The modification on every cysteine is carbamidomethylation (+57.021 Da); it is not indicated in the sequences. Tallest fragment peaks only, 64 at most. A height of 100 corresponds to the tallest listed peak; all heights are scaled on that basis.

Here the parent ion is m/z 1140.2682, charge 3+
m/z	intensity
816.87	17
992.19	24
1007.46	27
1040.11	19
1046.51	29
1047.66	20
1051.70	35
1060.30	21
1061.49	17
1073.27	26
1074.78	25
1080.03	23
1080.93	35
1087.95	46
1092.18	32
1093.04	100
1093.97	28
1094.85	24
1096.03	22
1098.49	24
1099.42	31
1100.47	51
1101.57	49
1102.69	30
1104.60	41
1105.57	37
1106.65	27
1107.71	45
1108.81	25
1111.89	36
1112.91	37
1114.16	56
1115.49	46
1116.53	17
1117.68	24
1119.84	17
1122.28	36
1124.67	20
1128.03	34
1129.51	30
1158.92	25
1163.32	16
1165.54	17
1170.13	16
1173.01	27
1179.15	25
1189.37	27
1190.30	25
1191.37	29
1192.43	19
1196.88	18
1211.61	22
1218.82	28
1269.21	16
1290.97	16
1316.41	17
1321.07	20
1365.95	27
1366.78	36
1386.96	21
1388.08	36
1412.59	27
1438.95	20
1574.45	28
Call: unidentified
Measured neutral mass: 3417.783 Da

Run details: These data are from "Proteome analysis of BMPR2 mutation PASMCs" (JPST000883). The sample was prepared from Mus musculus. Experimental condition: material: pulmonary artery smooth muscle cells; genotype: BMPR2 mutant, PERK conditional knockout; treatment: hypoxia. Digested with trypsin. The spectra were recorded on Orbitrap Fusion ETD. Fragment masses are of low resolution, good to about 0.5 m/z.